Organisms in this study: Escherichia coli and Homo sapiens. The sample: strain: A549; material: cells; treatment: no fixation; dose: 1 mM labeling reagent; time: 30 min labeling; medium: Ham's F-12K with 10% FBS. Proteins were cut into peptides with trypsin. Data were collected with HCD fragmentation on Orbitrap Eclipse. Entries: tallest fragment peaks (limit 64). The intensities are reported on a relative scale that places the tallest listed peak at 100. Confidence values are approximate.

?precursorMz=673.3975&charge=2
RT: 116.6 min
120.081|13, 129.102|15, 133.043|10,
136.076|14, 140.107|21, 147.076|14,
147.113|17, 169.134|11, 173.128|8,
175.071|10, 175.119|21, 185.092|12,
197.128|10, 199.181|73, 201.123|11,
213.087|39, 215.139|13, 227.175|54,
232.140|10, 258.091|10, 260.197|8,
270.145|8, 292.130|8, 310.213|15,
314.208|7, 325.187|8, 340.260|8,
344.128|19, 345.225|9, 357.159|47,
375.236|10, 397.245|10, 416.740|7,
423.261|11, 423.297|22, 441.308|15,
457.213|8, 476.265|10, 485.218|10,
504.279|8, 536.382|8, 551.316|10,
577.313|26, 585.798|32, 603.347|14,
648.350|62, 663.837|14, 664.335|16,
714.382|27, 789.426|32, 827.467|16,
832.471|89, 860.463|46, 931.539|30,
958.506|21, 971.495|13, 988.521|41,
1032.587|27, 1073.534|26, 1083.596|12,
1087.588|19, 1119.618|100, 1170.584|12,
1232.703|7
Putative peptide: ILSTVK(+56.03)ATMLGR
P(correct): 0.90
Mods: propionylation on K6 | Error: +0.4 ppm | Bond coverage: 11 of 11 | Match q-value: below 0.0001 | Protein: Vinculin (VCL, P18206)
Matched peaks: 173.13 (internal LS-CO), 175.12 (y1), 199.18 (a2), 201.12 (internal LS), 227.18 (b2), 232.14 (y2), 314.21 (b3), 345.23 (y3), 397.25 (b4-H2O), 416.74 (y7²⁺), 476.27 (y4), 577.31 (y5), 648.35 (y6), 832.47 (y7), 931.54 (y8), 1032.59 (y9), 1119.62 (y10), 1232.70 (y11)